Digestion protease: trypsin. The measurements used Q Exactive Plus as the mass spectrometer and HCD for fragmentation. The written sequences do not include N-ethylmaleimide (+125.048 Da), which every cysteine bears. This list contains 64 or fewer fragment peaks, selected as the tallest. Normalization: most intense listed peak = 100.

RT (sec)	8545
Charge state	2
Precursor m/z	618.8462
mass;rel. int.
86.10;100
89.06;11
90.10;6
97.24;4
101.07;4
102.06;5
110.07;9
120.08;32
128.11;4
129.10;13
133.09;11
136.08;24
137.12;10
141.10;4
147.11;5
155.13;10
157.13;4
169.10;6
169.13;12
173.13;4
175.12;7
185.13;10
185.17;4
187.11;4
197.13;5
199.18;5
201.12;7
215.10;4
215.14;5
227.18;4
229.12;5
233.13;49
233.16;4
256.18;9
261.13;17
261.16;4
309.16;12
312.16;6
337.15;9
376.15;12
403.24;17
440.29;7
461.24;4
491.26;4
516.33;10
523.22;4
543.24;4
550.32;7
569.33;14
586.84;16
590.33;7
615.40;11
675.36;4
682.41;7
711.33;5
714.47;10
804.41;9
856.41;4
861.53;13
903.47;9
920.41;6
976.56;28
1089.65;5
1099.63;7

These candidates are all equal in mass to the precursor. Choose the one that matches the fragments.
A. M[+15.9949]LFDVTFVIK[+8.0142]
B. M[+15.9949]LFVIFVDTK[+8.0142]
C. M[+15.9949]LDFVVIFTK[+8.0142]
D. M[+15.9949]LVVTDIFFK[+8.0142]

It's C: M[+15.9949]LDFVVIFTK[+8.0142].

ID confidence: confident
Marked peaks: 86.10 [imm(L/I)], 120.08 [imm(F)], 137.12 [y1-18], 155.13 [y1], 197.13 [b2-64], 201.12 [internal-LD-28], 229.12 [internal-LD], 233.13 [a2], 233.16 [internal-IF-28], 256.18 [y2], 261.13 [b2], 261.16 [internal-IF], 312.16 [b3-64], 376.15 [b3], 403.24 [y3], 461.24 [internal-DFVV], 516.33 [y4], 523.22 [b4], 586.84 [p-64^2], 615.40 [y5], 714.47 [y6], 861.53 [y7], 976.56 [y8], 1089.65 [y9]